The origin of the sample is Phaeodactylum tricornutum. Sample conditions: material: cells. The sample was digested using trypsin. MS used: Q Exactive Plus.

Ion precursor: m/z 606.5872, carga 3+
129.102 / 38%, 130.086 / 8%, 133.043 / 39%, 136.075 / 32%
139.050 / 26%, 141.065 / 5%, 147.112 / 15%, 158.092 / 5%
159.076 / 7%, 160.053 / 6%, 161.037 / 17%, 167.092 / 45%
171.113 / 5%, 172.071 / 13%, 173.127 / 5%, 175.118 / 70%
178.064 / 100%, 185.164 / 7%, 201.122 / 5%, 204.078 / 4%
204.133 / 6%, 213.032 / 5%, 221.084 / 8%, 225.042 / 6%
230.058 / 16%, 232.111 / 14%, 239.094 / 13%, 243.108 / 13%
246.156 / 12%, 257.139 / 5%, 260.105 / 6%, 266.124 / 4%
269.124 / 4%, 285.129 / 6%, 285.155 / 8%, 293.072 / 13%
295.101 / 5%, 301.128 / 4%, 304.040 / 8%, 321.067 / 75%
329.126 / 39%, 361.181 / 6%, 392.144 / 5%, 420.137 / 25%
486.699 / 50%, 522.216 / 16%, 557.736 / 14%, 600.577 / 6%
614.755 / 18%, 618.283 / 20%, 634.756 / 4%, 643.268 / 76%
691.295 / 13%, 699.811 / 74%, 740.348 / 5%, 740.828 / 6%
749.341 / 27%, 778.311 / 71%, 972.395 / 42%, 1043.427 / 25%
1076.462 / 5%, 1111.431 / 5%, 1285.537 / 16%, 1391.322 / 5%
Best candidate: C(+57.02)C(+57.02)VLGNAAH(+57.02)C(+57.02)EQADR
Est. probability: 0.90
Modifications: carbamidomethylation on C1, carbamidomethylation on C2, carbamidomethylation on H9 and carbamidomethylation on C10
Elemental formula: C69H112N26O26S3
Matched intensity: 62%
From protein: Ribosomal protein (PTTT1_LOCUS25626, A0A8J9X2Z5)
Location: 76-90
Interpreted peaks: 175.12 [y1], 361.18 [y3], 618.28 [y5], 778.31 [y6], 972.40 [y7], 486.70 [y7 2+], 1043.43 [y8], 522.22 [y8 2+], 557.74 [y9 2+], 614.76 [y10 2+], 1285.54 [y11], 643.27 [y11 2+], 699.81 [y12 2+], 749.34 [y13 2+], 321.07 [b2], 420.14 [b3], 158.09 [y1-NH3], 301.13 [y5-NH3 2+], 634.76 [y11-NH3 2+], 691.30 [y12-NH3 2+], 740.83 [y13-NH3 2+], 133.04 [a1], 293.07 [a2], 392.14 [a3], 600.58 [prec-H2O 3+], 171.11 [int LG], 172.07 [int GN], 232.11 [int C(+57.02)V-CO], 243.11 [int GNA], 260.11 [int C(+57.02)V], 266.12 [int AH(+57.02)], 285.16 [int LGN]